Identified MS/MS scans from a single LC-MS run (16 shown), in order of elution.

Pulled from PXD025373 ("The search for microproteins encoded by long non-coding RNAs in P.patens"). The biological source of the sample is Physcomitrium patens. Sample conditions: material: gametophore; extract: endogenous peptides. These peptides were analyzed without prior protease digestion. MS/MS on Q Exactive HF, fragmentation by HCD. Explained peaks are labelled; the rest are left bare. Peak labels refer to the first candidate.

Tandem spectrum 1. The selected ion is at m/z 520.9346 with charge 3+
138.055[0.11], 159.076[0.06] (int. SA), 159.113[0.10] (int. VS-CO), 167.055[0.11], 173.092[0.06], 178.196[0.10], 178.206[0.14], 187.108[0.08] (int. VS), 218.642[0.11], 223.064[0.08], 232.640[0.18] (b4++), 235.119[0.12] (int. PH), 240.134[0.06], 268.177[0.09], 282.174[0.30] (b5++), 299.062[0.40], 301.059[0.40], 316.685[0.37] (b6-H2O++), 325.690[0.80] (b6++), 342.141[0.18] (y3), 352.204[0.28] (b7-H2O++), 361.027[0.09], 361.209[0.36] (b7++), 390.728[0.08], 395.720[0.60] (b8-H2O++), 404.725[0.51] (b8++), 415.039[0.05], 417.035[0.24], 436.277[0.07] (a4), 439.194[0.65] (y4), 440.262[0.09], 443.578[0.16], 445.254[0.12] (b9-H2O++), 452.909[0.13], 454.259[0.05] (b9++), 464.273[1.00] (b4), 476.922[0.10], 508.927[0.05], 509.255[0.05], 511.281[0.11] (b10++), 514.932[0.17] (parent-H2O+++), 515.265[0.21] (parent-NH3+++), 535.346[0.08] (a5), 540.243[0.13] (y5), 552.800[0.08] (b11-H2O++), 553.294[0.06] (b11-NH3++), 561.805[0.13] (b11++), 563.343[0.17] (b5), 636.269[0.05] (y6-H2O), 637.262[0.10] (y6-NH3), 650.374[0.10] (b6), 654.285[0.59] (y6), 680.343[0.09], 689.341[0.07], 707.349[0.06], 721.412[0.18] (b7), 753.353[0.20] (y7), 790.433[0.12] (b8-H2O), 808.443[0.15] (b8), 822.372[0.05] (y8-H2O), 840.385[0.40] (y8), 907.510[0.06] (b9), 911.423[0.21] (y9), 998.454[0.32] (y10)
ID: VRAHVSASVNTPHAD
Conf.: 99%

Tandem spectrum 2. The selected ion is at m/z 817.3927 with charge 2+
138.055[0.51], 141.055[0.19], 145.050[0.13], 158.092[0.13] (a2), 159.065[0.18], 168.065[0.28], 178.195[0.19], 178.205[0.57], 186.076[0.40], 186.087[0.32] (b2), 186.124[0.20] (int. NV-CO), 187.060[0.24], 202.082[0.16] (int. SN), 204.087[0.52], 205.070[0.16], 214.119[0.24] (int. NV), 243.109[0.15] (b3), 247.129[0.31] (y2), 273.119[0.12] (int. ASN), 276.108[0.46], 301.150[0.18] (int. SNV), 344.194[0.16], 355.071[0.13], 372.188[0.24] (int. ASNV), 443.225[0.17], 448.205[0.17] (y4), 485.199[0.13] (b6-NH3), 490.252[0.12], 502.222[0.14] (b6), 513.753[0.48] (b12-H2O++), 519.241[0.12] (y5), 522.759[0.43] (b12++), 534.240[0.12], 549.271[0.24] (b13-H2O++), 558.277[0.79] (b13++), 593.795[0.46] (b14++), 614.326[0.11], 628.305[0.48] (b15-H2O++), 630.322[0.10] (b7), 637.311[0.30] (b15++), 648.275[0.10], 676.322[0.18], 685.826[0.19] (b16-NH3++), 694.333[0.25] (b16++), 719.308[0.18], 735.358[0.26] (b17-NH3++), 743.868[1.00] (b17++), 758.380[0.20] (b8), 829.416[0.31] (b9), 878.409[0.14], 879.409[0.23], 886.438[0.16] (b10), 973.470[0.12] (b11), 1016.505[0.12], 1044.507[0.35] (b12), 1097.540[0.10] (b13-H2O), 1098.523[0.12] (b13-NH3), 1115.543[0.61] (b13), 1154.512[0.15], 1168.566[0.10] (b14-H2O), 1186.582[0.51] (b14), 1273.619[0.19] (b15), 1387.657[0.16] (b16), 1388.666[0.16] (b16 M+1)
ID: NAGSTAKQAGSAAASNVE
Conf.: 99%

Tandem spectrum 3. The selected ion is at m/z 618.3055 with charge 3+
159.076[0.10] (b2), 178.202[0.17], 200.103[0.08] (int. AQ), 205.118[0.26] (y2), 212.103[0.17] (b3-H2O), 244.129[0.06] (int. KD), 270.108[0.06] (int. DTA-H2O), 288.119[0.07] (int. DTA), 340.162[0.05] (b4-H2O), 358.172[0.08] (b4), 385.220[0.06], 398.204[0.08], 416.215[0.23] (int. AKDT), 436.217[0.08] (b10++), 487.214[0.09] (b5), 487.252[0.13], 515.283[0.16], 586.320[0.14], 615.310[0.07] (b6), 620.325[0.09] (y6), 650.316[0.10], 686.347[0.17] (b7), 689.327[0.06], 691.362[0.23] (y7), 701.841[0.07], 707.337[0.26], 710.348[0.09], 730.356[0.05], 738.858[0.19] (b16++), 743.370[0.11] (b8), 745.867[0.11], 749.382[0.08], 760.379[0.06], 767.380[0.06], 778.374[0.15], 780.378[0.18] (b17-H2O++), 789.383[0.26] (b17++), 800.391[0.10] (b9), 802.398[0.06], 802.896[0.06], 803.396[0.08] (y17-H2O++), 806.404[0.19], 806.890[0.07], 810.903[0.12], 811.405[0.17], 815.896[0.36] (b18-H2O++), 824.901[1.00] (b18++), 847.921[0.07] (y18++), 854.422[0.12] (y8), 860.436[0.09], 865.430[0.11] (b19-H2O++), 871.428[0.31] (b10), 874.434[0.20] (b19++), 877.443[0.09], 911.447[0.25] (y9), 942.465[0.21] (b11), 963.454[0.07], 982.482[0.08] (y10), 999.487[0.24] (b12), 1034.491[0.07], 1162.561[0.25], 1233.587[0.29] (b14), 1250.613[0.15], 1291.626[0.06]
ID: GTAQEKAGGAAGYAKDTAVS
Conf.: 99%

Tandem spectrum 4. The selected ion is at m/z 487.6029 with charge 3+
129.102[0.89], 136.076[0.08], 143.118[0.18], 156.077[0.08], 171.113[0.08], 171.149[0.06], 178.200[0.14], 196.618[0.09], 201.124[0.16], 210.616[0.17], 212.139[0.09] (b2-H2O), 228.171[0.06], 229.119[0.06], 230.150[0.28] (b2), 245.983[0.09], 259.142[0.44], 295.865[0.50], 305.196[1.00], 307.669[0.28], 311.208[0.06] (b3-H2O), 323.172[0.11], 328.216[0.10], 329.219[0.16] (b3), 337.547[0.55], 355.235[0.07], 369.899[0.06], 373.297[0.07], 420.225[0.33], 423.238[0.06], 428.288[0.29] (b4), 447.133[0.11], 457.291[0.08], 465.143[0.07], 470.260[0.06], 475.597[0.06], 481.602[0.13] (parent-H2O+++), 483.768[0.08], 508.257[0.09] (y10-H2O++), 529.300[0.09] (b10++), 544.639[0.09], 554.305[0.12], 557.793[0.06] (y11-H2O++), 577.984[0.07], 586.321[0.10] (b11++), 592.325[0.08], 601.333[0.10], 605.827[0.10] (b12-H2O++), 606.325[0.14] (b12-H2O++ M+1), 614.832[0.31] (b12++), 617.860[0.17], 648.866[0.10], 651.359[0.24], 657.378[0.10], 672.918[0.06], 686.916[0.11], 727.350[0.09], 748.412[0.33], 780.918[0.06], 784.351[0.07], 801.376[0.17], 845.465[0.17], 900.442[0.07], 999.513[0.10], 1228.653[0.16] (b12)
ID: TKVVKVEDTGNGLT
Conf.: 90%

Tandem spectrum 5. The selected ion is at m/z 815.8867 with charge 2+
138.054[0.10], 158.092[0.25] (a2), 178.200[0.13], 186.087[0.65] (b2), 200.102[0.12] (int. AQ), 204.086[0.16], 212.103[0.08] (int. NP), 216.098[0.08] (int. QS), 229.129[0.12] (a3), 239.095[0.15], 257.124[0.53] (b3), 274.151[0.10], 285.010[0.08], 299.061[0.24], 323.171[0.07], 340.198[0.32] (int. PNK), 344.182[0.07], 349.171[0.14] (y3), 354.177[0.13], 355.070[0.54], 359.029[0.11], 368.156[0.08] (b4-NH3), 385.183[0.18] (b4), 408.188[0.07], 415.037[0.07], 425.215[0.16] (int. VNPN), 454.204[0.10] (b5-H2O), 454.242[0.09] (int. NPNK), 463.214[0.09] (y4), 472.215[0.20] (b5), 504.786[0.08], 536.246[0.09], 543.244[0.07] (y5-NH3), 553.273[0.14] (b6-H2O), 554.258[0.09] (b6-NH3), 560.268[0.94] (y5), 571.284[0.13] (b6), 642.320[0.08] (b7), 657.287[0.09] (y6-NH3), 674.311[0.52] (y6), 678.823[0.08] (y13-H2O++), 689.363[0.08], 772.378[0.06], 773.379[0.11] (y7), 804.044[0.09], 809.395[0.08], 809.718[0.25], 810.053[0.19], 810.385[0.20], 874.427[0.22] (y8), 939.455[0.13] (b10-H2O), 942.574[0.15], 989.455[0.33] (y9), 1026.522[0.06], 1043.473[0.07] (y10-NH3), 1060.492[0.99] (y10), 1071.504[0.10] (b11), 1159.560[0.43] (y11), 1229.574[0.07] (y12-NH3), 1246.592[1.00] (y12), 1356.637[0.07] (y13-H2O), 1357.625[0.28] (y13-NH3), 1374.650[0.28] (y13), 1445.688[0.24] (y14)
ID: NAAQSVADTVNPNKSD
Conf.: 99%

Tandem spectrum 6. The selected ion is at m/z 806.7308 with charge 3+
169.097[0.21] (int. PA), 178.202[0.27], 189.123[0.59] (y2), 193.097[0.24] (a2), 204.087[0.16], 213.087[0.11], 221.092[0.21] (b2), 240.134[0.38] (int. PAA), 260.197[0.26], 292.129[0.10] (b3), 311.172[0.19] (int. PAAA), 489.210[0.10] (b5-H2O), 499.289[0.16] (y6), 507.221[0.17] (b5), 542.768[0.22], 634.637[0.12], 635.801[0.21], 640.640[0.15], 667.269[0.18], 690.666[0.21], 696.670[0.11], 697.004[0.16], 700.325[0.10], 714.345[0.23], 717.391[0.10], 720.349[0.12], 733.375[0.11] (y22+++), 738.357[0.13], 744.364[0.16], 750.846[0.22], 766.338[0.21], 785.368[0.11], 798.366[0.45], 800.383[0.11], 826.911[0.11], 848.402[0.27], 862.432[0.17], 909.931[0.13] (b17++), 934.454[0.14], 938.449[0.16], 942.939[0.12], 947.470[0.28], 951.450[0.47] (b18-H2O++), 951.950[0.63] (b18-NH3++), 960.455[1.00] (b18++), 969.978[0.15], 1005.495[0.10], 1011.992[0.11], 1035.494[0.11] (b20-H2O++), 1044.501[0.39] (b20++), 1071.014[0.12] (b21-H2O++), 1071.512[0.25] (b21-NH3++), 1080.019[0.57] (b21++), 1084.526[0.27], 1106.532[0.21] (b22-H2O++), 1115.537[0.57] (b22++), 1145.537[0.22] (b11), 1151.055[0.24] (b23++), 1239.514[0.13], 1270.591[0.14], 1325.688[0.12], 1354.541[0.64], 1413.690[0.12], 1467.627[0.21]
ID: GYANTPGDRNVKNPNYGTPAAAAV
Conf.: 90%

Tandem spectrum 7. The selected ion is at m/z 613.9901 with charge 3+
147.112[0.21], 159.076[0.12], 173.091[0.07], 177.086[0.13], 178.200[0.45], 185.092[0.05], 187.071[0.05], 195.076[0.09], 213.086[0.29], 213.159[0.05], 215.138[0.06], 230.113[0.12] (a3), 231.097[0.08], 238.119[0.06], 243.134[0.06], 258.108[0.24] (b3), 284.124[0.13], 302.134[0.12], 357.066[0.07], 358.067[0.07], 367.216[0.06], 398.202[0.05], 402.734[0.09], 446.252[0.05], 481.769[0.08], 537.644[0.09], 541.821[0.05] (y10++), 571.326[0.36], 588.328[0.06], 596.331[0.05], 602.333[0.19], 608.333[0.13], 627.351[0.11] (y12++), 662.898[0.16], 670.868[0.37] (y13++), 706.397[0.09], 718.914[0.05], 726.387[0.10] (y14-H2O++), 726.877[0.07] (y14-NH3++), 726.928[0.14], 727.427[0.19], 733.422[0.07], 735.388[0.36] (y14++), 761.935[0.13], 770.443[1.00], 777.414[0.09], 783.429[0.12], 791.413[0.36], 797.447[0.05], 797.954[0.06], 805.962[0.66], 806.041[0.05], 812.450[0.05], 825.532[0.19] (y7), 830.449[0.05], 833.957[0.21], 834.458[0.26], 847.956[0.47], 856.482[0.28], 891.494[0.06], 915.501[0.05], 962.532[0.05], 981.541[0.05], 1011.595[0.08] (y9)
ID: AGELESGNAGEPAKLIRQ
Conf.: 90%

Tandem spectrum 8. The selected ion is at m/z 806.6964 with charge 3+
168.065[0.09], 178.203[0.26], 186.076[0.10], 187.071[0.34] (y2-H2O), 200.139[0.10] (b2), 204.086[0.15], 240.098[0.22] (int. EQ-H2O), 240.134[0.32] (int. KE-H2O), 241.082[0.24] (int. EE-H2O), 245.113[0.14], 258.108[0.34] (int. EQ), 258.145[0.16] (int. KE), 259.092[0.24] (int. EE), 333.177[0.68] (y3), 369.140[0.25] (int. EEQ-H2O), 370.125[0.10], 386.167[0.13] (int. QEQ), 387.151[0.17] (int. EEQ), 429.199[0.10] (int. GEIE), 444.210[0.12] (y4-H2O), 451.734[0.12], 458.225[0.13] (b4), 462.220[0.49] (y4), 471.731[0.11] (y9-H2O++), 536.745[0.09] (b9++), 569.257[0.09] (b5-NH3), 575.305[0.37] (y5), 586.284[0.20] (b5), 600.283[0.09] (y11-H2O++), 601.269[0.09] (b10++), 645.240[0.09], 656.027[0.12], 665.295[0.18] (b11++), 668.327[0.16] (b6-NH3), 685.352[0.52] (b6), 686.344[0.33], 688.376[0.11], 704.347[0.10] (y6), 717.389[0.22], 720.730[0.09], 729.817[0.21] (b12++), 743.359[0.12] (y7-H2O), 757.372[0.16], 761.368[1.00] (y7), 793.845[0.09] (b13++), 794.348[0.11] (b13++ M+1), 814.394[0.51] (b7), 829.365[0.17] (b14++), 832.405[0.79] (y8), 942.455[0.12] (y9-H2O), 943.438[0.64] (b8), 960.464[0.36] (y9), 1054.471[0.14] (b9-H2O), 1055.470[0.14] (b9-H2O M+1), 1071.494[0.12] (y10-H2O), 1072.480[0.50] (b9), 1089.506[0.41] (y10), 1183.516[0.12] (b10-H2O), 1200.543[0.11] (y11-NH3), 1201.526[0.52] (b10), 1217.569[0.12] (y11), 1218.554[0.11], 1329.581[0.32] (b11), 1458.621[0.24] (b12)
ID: AKEEQVEEEEQEQAGEIEKEG
Conf.: 99%

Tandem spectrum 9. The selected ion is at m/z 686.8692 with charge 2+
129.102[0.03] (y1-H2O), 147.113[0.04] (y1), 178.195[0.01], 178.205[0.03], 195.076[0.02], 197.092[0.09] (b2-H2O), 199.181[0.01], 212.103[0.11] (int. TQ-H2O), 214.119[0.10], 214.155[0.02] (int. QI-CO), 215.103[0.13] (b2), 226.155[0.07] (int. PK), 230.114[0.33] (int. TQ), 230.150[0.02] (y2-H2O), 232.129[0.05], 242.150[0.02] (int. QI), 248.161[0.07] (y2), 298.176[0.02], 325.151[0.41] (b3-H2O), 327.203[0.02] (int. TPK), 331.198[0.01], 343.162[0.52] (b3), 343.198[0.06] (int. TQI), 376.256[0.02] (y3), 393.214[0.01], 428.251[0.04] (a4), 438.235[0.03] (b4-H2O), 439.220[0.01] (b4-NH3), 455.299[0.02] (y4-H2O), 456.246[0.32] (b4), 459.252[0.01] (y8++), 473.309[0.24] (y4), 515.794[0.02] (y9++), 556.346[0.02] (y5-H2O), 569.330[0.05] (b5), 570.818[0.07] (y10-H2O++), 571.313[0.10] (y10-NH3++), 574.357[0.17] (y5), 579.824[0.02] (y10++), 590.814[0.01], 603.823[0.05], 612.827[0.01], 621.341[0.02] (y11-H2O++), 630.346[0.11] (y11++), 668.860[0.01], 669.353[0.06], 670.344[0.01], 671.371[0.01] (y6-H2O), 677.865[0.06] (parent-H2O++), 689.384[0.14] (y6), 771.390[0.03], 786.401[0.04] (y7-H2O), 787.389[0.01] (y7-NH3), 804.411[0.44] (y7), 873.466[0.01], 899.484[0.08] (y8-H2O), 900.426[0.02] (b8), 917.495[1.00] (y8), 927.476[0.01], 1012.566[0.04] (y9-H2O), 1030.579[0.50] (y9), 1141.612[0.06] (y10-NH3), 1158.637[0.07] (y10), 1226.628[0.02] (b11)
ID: [Acetyl]-ATQIIDDTPKTK
Conf.: 99%

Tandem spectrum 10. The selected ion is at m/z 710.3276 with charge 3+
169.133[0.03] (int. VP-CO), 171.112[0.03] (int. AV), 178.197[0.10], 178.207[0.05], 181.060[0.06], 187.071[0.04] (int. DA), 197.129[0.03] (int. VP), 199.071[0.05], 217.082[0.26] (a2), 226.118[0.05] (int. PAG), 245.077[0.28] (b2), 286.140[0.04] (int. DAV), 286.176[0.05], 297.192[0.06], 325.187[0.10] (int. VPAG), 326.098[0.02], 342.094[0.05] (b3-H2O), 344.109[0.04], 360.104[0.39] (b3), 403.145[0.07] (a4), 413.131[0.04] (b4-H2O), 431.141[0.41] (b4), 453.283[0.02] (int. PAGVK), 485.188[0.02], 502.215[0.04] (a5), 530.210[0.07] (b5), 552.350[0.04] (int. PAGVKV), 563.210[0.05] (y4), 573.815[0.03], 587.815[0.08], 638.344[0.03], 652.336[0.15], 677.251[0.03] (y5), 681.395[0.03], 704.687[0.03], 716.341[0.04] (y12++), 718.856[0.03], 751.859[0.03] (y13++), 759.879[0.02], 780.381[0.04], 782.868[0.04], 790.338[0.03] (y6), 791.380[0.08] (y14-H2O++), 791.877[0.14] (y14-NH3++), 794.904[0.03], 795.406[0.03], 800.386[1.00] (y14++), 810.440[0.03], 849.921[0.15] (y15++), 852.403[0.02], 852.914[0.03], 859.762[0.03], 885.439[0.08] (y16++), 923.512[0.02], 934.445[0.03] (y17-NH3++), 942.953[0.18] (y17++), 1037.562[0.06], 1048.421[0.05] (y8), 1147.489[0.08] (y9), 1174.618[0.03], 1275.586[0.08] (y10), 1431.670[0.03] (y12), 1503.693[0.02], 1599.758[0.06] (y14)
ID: DEDAVPAGVKVEELNHEDY
Conf.: 99%

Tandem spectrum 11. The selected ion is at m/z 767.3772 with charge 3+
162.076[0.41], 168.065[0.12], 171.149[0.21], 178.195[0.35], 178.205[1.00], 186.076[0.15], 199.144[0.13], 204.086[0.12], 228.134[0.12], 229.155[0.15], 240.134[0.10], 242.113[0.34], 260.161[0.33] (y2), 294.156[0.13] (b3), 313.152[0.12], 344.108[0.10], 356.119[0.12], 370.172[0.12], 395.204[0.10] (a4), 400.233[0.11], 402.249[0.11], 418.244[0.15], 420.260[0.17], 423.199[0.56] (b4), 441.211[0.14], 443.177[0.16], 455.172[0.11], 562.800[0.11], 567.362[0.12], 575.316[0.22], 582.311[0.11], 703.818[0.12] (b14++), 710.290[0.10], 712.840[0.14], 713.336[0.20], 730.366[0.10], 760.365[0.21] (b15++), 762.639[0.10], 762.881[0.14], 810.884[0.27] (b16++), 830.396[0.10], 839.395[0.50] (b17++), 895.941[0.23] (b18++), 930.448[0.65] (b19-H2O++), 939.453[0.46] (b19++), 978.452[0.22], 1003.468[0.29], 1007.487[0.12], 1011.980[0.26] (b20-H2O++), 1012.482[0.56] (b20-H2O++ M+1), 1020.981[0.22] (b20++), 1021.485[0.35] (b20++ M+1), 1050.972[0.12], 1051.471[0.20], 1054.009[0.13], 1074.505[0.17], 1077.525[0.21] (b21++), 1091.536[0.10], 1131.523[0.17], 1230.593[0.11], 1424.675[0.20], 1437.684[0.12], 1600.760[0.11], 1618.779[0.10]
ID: GVHEPPSSGDRATDITGISYIQ
Conf.: 90%

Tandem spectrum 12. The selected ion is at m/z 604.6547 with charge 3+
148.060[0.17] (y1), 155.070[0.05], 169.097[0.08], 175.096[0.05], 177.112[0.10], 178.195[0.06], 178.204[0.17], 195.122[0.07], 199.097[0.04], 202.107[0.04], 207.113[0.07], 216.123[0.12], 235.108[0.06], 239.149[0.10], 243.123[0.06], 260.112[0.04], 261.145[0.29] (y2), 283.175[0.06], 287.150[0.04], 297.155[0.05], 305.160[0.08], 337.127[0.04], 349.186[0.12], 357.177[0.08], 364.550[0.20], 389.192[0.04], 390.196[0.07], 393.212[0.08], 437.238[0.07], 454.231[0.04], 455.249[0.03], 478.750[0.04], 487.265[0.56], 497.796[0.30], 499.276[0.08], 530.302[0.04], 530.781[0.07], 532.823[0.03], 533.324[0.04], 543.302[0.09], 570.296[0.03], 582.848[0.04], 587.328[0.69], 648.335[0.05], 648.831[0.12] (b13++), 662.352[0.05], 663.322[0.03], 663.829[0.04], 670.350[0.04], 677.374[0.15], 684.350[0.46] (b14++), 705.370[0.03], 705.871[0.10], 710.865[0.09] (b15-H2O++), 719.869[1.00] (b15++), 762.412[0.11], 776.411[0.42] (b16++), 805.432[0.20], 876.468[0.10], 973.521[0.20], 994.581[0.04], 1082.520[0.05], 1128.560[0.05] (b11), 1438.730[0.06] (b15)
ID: IDKTGADVRGDPAAALLE
Conf.: 90%

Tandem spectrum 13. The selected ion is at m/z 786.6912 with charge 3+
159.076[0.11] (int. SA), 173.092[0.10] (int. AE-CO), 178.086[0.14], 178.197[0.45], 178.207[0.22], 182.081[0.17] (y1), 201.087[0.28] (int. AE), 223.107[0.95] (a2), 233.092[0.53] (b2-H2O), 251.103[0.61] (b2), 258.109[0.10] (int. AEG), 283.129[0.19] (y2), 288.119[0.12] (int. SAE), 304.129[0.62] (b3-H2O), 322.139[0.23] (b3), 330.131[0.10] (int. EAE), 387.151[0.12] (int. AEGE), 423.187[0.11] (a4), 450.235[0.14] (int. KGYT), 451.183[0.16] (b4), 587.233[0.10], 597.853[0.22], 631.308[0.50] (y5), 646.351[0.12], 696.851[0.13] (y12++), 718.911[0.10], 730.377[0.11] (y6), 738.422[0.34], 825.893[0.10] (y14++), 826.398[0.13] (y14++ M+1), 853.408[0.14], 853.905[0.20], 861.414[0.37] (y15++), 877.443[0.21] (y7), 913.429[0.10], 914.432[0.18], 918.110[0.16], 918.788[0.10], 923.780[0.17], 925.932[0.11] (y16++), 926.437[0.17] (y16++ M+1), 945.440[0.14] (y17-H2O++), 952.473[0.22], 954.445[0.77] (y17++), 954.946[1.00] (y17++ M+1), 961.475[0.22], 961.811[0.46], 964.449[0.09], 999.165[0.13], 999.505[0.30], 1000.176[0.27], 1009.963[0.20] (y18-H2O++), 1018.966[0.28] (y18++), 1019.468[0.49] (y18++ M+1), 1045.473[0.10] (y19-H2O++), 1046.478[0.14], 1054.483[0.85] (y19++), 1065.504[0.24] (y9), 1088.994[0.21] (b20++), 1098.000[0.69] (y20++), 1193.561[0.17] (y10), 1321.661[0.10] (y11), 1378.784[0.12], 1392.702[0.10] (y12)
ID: YSAEGEAEEAKQGMFVKGYTY
Conf.: 99%

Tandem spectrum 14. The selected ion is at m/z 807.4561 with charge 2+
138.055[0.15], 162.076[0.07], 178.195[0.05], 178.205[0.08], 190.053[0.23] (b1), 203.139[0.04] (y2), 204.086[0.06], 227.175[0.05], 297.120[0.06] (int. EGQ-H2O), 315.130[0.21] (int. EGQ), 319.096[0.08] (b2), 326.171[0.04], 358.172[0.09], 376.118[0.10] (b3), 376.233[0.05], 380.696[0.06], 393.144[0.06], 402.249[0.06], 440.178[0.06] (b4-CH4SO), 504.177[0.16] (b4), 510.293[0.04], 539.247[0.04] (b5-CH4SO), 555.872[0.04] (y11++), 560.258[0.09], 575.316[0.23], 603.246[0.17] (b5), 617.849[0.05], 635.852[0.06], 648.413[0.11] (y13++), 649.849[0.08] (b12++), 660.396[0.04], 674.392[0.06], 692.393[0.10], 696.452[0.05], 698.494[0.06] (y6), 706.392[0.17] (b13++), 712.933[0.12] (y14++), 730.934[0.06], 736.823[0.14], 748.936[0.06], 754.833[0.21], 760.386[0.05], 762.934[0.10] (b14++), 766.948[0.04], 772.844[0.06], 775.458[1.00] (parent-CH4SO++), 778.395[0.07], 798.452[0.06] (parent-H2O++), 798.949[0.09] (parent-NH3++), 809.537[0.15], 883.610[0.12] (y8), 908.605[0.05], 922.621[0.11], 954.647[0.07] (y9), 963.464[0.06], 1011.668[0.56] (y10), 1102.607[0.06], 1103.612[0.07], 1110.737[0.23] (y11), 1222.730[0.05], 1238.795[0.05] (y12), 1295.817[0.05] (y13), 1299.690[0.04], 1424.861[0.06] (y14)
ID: [Acetyl]-M[Oxidation]EGQVGAGKRILILA
Conf.: 99%

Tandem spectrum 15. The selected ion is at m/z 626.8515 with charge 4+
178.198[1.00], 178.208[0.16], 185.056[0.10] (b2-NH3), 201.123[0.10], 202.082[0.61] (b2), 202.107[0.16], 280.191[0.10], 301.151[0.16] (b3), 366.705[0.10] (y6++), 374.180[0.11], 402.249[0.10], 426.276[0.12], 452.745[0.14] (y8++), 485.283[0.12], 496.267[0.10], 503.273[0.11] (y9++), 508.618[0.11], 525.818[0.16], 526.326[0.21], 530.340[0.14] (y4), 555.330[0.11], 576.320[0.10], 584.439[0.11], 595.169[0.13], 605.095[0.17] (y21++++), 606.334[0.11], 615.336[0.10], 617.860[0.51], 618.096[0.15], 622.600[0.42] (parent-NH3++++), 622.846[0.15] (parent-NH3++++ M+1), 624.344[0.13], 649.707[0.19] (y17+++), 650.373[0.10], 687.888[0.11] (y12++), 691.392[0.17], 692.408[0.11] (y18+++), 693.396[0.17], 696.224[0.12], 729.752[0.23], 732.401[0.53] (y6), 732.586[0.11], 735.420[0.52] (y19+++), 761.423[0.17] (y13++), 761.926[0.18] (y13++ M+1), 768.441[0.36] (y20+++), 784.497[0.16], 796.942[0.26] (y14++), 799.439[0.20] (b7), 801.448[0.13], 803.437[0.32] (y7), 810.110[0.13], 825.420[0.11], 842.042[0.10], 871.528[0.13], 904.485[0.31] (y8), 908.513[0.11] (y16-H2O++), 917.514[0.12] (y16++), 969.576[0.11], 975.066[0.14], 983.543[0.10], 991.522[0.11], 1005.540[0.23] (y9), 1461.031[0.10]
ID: SNVEKIQLAFKQITTASDNLRK
Conf.: 99%

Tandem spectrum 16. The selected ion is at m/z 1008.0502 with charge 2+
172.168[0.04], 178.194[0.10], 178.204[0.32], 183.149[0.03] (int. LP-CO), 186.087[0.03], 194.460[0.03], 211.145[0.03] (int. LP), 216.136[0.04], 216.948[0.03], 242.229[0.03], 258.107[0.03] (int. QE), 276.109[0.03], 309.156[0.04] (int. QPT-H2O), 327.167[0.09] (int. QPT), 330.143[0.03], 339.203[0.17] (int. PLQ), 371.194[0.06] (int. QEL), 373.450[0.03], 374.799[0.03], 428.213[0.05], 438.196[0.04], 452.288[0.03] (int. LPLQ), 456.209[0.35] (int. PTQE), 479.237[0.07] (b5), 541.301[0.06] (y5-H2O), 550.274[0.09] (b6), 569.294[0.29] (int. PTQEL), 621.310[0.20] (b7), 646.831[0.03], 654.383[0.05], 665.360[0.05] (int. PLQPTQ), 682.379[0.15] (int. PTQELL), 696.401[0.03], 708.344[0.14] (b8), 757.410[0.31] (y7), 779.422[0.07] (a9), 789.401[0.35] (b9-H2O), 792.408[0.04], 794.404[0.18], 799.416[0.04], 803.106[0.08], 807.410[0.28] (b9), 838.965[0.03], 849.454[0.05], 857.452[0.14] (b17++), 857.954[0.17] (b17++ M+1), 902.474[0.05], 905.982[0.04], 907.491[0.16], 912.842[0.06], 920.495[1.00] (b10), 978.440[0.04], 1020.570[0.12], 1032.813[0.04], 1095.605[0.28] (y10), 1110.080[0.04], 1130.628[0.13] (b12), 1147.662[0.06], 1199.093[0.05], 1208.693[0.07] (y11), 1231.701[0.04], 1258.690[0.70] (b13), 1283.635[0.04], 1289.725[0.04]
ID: AAAHQAASVLPLQPTQELLG
Conf.: 90%